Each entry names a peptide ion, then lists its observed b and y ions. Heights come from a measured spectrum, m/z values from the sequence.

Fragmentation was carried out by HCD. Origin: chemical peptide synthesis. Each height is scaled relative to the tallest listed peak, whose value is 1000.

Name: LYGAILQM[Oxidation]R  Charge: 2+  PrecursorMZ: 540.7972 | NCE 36
175.119;260 (y_1+)
277.155;291 (b_2+)
282.152;21 (y_4++)
322.154;74 (y_2+)
334.176;323 (b_3+)
338.694;18 (y_5++)
405.213;146 (b_4+)
450.213;230 (y_3+)
518.297;20 (b_5+)
563.297;554 (y_4+)
676.381;329 (y_5+)
747.418;131 (y_6+)
804.440;1000 (y_7+)
967.503;168 (y_8+)

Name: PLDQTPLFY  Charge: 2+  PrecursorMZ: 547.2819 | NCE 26
182.081;1000 (y_1+)
211.144;16 (b_2+)
326.171;35 (b_3+)
329.150;385 (y_2+)
539.286;125 (y_4+)
555.277;217 (b_5+)
652.330;41 (b_6+)
765.414;632 (b_7+)
912.483;344 (b_8+)

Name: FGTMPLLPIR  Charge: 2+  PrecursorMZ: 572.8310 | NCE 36
175.119;109 (y_1+)
205.097;195 (b_2+)
306.145;286 (b_3+)
385.256;168 (y_3+)
498.340;75 (y_4+)
611.424;130 (y_5+)
708.477;1000 (y_6+)
839.517;70 (y_7+)
997.586;63 (y_9+)